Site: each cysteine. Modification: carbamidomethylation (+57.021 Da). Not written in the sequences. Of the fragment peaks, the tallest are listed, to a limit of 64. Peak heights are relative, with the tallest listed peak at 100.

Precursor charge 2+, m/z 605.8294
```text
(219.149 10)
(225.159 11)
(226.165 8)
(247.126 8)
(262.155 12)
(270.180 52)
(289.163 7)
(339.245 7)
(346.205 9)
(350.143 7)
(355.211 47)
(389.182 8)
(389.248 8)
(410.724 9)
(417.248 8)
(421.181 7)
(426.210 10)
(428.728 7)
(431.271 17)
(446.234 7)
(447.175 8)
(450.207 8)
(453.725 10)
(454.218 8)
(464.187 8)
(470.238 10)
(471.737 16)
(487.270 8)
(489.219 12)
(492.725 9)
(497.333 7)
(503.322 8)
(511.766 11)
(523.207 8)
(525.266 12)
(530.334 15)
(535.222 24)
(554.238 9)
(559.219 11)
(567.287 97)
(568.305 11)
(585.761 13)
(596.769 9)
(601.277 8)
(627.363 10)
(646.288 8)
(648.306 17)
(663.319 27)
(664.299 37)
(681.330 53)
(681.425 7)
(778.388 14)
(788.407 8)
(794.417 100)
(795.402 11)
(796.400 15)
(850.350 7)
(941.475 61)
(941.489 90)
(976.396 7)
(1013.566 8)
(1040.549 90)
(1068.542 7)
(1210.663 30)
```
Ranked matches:
1. AVVFLNPDHAK: very high, 99%
Chemical formula: C56H87N15O15 | Error: -5.2 ppm | Backbone bonds with an ion: 7 of 10 | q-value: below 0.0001 | Neutral mass: 1209.644 Da | Termini: one end was not made by the enzyme
What each peak is: 270.180 b3; 350.143 int(PDH); 355.211 y3; 417.248 b4; 421.181 int(PDHA); 464.187 int(NPDH); 470.238 y4; 511.766 y9-H2O++; 530.334 b5; 567.287 y5; 663.319 y6-H2O; 664.299 y6-NH3; 681.330 y6; 794.417 y7; 941.489 y8; 1040.549 y9; 1210.663 precursor

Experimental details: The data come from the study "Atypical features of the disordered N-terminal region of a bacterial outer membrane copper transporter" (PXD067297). Organism: Caulobacter vibrioides NA1000. Peptides were produced with trypsin as the protease. Source instrument: timsTOF Pro.